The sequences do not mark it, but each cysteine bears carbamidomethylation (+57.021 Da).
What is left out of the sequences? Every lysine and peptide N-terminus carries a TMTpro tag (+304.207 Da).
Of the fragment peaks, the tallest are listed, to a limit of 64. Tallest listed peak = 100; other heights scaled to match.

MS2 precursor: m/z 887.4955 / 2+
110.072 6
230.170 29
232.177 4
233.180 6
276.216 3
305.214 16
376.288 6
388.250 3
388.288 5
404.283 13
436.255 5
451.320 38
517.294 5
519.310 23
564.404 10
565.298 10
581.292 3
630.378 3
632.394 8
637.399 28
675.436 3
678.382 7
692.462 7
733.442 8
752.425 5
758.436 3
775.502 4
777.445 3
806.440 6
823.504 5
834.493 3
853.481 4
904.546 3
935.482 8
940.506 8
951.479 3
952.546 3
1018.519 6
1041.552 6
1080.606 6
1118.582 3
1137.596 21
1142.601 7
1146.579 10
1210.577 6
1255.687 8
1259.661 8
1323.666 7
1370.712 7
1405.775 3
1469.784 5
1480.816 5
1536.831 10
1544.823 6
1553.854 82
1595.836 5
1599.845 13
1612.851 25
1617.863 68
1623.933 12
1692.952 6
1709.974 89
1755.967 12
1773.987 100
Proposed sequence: VDLTTSTDWK
Confidence: 99%
Modified residues: only the fixed ones
Calculated monoisotopic mass: 1772.9806 Da
Share of listed intensity explained: 37%
Bond coverage: 9 of 9
Species: Python bivittatus
Measured neutral mass: 1772.976 Da
Order not fixed by the main ion series: none
Fragment ions: 305.21 = intact tag, 376.29 = a1, 404.28 = b1, 451.32 = y1, 519.31 = b2, 632.39 = b3, 637.40 = y2, 733.44 = b4, 752.43 = y3, 834.49 = b5, 853.48 = y4, 940.51 = y5, 1041.55 = y6, 1137.60 = b8, 1142.60 = y7, 1255.69 = y8, 1323.67 = b9, 1370.71 = y9, 1773.99 = parent

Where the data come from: The biological source of the sample is Python bivittatus. Sample conditions: material: heart ventricle tissue; mixed: pooled feeding timepoints (TMT multiplex). Protease for the digest: trypsin. MS instrument: Q Exactive HF-X. The peak lists were processed by MaxQuant, which moves fragments of known charge to their 1+ m/z.